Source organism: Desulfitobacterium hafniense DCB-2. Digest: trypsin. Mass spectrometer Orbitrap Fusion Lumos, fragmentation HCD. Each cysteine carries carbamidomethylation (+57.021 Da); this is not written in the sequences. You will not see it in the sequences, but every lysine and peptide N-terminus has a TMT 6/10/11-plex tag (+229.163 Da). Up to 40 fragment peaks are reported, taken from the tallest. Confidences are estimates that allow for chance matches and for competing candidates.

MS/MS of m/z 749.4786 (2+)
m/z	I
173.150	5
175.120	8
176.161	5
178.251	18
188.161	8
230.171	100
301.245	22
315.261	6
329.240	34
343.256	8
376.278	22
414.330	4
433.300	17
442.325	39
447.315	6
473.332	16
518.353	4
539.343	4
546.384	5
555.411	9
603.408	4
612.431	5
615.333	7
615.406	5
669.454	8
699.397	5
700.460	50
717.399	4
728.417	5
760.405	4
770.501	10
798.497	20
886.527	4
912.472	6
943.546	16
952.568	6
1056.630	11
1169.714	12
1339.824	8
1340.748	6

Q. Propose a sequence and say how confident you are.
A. VLLGGEPGIGK (99%)

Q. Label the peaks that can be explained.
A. 230.171: whole tag, 301.245: a1, 329.240: b1, 376.278: y1, 414.330: a2, 433.300: y2, 442.325: b2, 546.384: y3, 555.411: b3, 603.408: y4, 612.431: b4, 669.454: b5, 700.460: y5, 770.501: a6, 798.497: b6, 886.527: y7, 943.546: y8, 952.568: b8, 1056.630: y9, 1169.714: y10